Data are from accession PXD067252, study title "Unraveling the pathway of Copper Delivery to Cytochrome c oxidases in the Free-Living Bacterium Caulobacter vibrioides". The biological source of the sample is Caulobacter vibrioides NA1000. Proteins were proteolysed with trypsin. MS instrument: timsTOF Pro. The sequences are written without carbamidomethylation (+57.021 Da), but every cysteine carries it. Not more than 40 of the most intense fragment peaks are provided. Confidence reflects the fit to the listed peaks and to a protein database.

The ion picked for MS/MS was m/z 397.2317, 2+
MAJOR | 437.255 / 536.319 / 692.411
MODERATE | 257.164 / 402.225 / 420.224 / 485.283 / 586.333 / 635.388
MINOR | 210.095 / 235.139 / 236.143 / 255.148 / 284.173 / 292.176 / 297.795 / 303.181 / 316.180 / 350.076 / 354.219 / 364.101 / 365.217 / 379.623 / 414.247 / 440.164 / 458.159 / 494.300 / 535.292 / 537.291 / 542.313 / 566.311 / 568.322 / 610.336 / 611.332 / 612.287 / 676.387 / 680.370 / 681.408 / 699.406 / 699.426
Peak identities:
437.255  y3 +YVR
536.319  y4 +V
635.388  y5 +V
692.411  y6 +G
257.164  y2-NH3
420.224  y3-NH3
Putative peptide: TGVVYVR - very high
PTMs: none
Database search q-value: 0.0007
Protein: Dehydrogenase with MaoC-like domain/dehydrogenase with MaoC-like domain (CCNA_03771, A0A0H3CE00)
Taxon: Caulobacter vibrioides
Observed mass: 792.449 Da